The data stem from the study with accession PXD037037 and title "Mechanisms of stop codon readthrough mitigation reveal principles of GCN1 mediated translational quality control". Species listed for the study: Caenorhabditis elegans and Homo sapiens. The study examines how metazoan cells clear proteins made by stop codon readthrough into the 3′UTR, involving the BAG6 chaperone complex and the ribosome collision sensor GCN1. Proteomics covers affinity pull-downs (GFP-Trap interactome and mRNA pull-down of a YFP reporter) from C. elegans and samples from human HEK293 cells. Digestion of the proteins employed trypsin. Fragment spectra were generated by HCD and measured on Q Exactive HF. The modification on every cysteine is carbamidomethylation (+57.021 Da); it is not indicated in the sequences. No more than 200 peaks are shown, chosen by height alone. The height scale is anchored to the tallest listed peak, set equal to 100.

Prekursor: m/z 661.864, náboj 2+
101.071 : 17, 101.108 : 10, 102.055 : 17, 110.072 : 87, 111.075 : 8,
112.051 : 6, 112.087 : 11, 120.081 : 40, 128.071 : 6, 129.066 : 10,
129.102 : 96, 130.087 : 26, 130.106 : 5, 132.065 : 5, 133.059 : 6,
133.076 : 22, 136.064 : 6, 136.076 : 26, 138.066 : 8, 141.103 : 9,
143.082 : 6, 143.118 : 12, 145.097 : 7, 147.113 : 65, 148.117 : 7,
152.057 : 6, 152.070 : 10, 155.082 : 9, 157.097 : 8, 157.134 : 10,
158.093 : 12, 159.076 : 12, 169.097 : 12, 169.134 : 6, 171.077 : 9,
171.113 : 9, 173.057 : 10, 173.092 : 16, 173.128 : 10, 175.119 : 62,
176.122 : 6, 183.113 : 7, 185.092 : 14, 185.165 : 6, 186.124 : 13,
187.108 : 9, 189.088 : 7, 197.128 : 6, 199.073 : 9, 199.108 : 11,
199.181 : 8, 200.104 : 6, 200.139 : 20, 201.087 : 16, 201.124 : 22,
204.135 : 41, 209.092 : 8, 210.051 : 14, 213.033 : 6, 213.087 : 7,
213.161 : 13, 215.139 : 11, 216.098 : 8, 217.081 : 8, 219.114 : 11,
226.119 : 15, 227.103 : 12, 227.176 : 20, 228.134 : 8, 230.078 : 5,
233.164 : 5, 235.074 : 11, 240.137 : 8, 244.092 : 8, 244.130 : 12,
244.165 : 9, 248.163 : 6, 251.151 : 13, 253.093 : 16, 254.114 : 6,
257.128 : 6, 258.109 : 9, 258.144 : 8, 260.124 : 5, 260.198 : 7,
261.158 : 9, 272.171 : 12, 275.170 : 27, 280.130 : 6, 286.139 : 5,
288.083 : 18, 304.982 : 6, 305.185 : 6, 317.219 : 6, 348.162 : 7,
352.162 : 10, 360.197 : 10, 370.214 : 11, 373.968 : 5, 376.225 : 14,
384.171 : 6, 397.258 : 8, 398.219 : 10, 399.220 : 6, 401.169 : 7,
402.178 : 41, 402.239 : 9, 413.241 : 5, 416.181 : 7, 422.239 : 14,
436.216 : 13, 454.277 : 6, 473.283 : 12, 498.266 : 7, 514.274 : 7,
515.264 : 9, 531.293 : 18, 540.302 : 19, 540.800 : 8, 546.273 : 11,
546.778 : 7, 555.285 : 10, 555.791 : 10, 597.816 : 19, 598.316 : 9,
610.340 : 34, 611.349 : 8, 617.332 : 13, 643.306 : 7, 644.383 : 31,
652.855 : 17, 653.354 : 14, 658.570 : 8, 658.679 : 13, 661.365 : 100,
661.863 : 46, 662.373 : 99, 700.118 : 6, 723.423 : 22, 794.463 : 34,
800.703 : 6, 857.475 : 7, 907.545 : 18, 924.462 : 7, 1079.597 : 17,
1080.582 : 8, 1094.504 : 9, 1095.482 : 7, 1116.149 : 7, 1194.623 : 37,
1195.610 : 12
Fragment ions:
  175.119 y1
  360.197 y3
  473.283 y4
  610.340 y5
  723.423 y6
  794.463 y7
  907.545 y8
  454.277 y8++
  1079.597 y10
  540.302 y10++
  1194.623 y11
  597.816 y11++
  244.130 b2
  416.181 b4
  158.093 y1-NH3
  531.293 y10-H2O++
  226.119 b2-H2O
  227.103 b2-NH3
  101.108 a1
  652.855 precursor-H2O++
  661.863 precursor++
  286.139 int GDI
  288.083 int N(+0.98)GD
  401.169 int N(+0.98)GDI
  413.241 int DIAL
  110.072 imm. H
  112.087 imm. R-NH3
  111.075 imm. H 13C
  176.122 y1 13C
  540.800 y10++ 13C
  598.316 y11++ 13C
  611.349 y5 13C
  653.354 precursor-H2O++ 13C
Match: KN(+0.98)GDIALHLNAR (99%)
Modified residues: deamidation on N2 | Monoisotopic mass: 1321.7102 Da | Backbone bonds with an ion: 9 of 11 | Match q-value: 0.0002 | Precursor neutral mass: 1321.713 Da | Order not fixed by the main ion series: G3-D4, N10-A11